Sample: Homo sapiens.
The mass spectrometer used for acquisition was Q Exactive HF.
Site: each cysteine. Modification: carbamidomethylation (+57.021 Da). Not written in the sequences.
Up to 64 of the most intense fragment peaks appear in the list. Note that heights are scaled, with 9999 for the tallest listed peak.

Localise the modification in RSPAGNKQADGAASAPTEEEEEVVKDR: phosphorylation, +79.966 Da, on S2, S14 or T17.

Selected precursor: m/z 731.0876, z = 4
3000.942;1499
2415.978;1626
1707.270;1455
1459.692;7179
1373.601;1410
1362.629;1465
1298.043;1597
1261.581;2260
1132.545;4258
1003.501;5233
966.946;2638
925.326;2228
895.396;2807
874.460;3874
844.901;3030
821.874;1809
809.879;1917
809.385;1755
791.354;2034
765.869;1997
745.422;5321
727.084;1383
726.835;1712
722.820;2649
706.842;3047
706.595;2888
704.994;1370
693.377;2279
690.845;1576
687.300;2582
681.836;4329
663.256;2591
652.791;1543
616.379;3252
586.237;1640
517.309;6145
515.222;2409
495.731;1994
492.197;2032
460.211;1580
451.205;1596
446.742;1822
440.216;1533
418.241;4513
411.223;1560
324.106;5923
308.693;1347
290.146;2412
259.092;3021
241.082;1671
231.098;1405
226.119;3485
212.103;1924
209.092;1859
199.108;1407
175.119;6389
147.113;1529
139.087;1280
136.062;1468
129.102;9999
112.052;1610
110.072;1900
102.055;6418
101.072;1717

Agreement with b2 at 324.106, b6 at 663.256 and y15++ at 844.901 is found for S2 but not for S14. What is seen for b2 at 324.106, y15++ at 844.901 and y12 at 1459.692 fits S2 and does not fit T17. It sits on S2: RS[+79.9663]PAGNKQADGAASAPTEEEEEVVKDR.

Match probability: 99%
Annotation:
- y1, 175.119
- y2, 290.146
- y3, 418.241
- y4, 517.309
- y5, 616.379
- y5++, 308.693
- y6, 745.422
- y7, 874.460
- y8, 1003.501
- y9, 1132.545
- y10, 1261.581
- y11, 1362.629
- y12, 1459.692
- y13++, 765.869
- y14++, 809.385
- y15++, 844.901
- b2, 324.106
- b4, 492.197
- b6, 663.256
- b7, 791.354
- b8++, 460.211
- b9++, 495.731
- b13++, 652.791
- b18++, 895.396
- b7-H3PO4, 693.377
- b8-H3PO4++, 411.223
- b8-H2O++, 451.205
- b9-H3PO4++, 446.742
- b14-H2O, 1373.601
- b14-H2O++, 687.300
- b15-H2O++, 722.820
- b17-H2O++, 821.874
- parent-H3PO4++++, 706.595
- parent-NH3++++, 726.835
- int(PT), 199.108
- int(PAG), 226.119
- int(TE), 231.098
- int(EE-H2O), 241.082
- int(EE), 259.092
- int(PTEEE), 586.237
- immonium Q, 101.072
- immonium E, 102.055
- parent-H3PO4++++ 13C, 706.842
- parent-NH3++++ 13C, 727.084
- y14++ 13C, 809.879